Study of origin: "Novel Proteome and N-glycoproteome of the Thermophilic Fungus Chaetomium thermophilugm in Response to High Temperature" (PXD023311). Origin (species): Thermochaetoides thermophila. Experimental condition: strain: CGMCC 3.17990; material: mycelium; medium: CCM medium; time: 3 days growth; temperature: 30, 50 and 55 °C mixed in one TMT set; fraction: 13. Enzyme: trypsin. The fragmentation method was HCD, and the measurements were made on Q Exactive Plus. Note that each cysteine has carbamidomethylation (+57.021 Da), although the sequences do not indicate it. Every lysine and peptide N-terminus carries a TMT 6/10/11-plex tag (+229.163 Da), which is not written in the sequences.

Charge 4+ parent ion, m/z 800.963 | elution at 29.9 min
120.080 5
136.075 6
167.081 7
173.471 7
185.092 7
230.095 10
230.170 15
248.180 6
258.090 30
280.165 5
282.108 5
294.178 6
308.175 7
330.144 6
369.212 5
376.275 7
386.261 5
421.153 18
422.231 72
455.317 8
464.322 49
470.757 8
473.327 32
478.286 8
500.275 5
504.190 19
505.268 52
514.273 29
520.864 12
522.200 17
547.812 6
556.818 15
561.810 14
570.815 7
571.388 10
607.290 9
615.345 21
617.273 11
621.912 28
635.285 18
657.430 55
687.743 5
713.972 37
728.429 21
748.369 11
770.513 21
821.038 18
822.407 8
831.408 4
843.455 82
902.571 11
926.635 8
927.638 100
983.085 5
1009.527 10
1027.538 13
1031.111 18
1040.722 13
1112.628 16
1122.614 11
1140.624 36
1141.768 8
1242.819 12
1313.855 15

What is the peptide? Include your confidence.
FTHLDPSIPCYTLIATTIPKPK
Chance of being right: 0.99

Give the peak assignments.
376.275 = y1, 473.327 = y2, 927.638 = y4, 464.322 = y4^2, 1040.722 = y5, 520.864 = y5^2, 1141.768 = y6, 571.388 = y6^2, 1242.819 = y7, 621.912 = y7^2, 1313.855 = y8, 657.430 = y8^2, 713.972 = y9^2, 770.513 = y10^2, 821.038 = y11^2, 902.571 = y12^2, 1031.111 = y14^2, 687.743 = y14^3, 478.286 = b2, 615.345 = b3, 308.175 = b3^2, 728.429 = b4, 843.455 = b5, 422.231 = b5^2, 470.757 = b6^2, 1027.538 = b7, 514.273 = b7^2, 1140.624 = b8, 570.815 = b8^2, 831.408 = b12^2, 455.317 = y2-H2O, 1009.527 = b7-H2O, 505.268 = b7-H2O^2, 1122.614 = b8-H2O, 561.810 = b8-H2O^2, 822.407 = b12-H2O^2, 1112.628 = a8, 167.081 = internal PS-H2O, 185.092 = internal PS, 230.095 = internal PC-CO, 258.090 = internal PC, 421.153 = internal PCY, 522.200 = internal PCYT, 635.285 = internal PCYTL, 748.369 = internal PCYTLI, 120.080 = imm(F), 136.075 = imm(Y), 230.170 = cleaved tag

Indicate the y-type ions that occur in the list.
y1, y2, y4, y5, y6, y7, y8, y9, y10, y11, y12 and y14.